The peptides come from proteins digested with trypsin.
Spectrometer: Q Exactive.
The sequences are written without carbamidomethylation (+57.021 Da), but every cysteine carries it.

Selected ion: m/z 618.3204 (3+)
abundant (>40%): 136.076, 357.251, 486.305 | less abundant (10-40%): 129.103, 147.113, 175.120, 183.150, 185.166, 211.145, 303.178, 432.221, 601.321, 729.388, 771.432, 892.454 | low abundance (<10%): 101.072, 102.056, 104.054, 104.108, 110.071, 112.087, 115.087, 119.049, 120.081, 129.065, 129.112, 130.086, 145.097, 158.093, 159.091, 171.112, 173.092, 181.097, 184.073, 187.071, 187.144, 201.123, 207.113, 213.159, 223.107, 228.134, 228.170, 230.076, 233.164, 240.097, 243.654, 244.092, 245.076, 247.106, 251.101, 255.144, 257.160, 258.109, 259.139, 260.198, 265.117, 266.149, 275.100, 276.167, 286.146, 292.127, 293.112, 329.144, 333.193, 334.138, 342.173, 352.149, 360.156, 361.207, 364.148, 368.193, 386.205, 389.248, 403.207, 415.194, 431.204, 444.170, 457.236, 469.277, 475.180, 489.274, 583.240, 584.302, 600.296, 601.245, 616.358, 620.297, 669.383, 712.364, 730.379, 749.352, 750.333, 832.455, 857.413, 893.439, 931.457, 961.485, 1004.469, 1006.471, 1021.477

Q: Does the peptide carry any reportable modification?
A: No reportable modification.

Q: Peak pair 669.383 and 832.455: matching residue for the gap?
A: They sit 163.072 apart, and that matches tyrosine (Y) (residue mass 163.063).

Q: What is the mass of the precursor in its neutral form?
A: That works out to 1851.939 Da: (m/z − 1.00728) × 3.

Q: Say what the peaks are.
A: 101.072 [imm Q], 102.056 [imm E], 112.087 [imm R-NH3], 129.112 [imm R], 136.076 [imm Y], 158.093 [y1-NH3], 175.120 [y1], 183.150 [int(PI-CO)], 185.166 [a2], 211.145 [int(PI)], 213.159 [b2], 228.170 [int(VK)], 240.097 [int(QE-H2O)], 243.654 [y4++], 244.092 [int(QD)], 257.160 [int(KQ)], 258.109 [int(QE)], 259.139 [y2-NH3], 265.117 [int(YE-CO)], 275.100 [int(YE-H2O)], 276.167 [y2], 292.127 [int(YQ)], 293.112 [int(YE)], 329.144 [int(QEA)], 364.148 [int(EAY)], 368.193 [int(KQE-H2O)], 386.205 [int(KQE)], 389.248 [y3], 457.236 [int(KQEA)], 469.277 [y4-NH3], 486.305 [y4], 584.302 [y5-NH3], 601.321 [y5], 669.383 [b6], 712.364 [y6-NH3], 729.388 [y6], 832.455 [b7], 892.454 [y7], 961.485 [b8], 1004.469 [y8-NH3], 1021.477 [y8]

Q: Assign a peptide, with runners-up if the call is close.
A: IVKQEAYEYQDPITR
Posterior probability: 99%

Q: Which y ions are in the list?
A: y1, y2, y3, y4, y5, y6, y7 and y8.

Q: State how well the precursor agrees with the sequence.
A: +1.5 ppm, based on a calculated m/z of 618.3195.

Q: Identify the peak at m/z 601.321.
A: What appears at m/z 601.321 is y5, namely the last 5 residues (DPITR), charge 1+.

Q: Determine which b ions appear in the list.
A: b2, b6, b7 and b8.